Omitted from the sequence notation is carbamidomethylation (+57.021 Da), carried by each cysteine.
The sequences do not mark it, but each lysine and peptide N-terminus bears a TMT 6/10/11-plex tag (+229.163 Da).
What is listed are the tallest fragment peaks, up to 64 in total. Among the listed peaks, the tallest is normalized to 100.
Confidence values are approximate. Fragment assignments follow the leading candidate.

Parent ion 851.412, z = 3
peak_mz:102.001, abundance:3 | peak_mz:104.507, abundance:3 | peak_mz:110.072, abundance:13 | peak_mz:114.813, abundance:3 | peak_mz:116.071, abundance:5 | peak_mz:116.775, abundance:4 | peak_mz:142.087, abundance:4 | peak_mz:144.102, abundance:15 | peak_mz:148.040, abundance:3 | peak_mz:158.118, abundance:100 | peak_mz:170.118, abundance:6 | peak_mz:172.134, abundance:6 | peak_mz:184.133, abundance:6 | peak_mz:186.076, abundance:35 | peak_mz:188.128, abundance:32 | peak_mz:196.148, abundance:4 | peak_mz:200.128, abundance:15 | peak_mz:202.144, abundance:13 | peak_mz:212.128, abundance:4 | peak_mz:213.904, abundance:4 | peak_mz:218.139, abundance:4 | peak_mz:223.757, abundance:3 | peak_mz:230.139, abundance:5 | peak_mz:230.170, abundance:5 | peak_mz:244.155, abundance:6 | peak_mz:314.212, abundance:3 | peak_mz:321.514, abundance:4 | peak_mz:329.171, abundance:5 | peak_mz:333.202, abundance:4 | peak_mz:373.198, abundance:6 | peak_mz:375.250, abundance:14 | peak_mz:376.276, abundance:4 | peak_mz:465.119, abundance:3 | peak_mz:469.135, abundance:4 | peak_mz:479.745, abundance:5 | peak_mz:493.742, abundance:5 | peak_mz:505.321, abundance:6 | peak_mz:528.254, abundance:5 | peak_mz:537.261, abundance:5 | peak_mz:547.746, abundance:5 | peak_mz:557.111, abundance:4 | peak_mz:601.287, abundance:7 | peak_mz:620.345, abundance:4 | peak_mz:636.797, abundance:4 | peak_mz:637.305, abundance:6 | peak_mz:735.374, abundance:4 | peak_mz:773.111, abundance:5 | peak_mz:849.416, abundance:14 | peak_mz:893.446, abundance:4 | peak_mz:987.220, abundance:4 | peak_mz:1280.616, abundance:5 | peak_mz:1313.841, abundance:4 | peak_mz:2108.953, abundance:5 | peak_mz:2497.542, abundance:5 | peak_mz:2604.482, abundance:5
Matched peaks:
376.28: y1
505.32: y2
620.35: y3
893.45: y6
1280.62: y10
735.37: b5
849.42: b6
493.74: b7^2+
537.26: b8^2+
601.29: b9^2+
244.16: y2-H2O^2+
528.25: b8-H2O^2+
110.07: imm. H
230.17: intact tag
Proposed sequence: TETSSNHSQASSVNGTDDEK [99%]
Modifications: only the fixed ones
Molecular formula: C96[13C]8H168N28[15N]2O44
Monoisotopic mass: 2551.2040 Da
Bond coverage: 10 of 19
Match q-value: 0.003
Observed mass: 2551.214 Da

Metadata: The sample is from Mus musculus. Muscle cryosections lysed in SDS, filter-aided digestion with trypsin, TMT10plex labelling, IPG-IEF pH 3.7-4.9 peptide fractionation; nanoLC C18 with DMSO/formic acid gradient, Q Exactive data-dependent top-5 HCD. The sample: strain: C57BL/6 background; material: tibialis anterior muscle; health: mixed: healthy and Duchenne muscular dystrophy models; time: 80 weeks of age; multiplexed genotypes: wild type, mdx, mdx52 (3 mice each); fraction: IEF fraction 41. Proteins were subjected to digestion with trypsin. Instrument: Q Exactive, HCD.